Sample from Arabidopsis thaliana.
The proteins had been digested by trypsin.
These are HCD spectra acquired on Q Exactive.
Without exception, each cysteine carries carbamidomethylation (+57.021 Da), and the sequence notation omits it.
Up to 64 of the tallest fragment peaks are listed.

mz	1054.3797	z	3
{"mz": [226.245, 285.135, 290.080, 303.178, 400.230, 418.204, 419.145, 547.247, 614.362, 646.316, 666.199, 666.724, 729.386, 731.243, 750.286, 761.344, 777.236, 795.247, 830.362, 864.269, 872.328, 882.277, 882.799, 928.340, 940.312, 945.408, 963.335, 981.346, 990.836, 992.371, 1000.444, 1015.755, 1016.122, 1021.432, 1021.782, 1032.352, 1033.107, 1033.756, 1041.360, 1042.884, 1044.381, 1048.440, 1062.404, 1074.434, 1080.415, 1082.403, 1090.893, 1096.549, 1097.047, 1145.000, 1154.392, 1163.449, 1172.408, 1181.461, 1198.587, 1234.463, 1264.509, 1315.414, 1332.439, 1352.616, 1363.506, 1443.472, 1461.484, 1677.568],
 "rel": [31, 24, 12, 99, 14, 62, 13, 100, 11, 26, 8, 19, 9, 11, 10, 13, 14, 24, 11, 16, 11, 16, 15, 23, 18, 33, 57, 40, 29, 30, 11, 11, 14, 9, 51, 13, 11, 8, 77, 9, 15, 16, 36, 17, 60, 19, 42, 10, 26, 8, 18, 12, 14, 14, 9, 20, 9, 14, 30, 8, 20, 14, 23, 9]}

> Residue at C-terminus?
The residue is arginine (R).

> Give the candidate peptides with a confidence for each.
{"SSDESCESVVTTDSSEECEDS(ph)DVEDQR": "99%"}

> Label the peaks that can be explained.
internal CE = 290.080 | y2 = 303.178 | y3 = 418.204 | b4 = 419.145 | y4 = 547.247 | y5 = 646.316 | b6 = 666.199 | y10^2 = 666.724 | y11^2 = 731.243 | y6 = 761.344 | b7-18 = 777.236 | b7 = 795.247 | y7-98 = 830.362 | b8-18 = 864.269 | b8 = 882.277 | y14^2 = 882.799 | y7 = 928.340 | y15^2 = 940.312 | b9-18 = 963.335 | b9 = 981.346 | y16^2 = 990.836 | y17-98^2 = 992.371 | y17-18^2 = 1032.352 | y17^2 = 1041.360 | b10-18 = 1062.404 | y9-98 = 1074.434 | b10 = 1080.415 | y18^2 = 1090.893 | y9-18 = 1154.392 | b11-18 = 1163.449 | y9 = 1172.408 | b11 = 1181.461 | y10-98 = 1234.463 | b12-18 = 1264.509 | y10-17 = 1315.414 | y10 = 1332.439 | y11-98 = 1363.506 | y11-18 = 1443.472 | y11 = 1461.484 | y13 = 1677.568

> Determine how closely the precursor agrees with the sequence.
The deviation from the calculated m/z of 1054.3783 is +1.4 ppm.

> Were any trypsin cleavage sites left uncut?
None.

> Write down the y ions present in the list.
y2, y3, y4, y5, y6, y7, y9, y10, y11, y13, y14, y15, y16, y17 and y18.

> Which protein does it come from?
DNA-directed RNA polymerase I subunit 1 (NRPA1, Q9SVY0), residues 163 to 189; it is shared, with other genes numbering 3.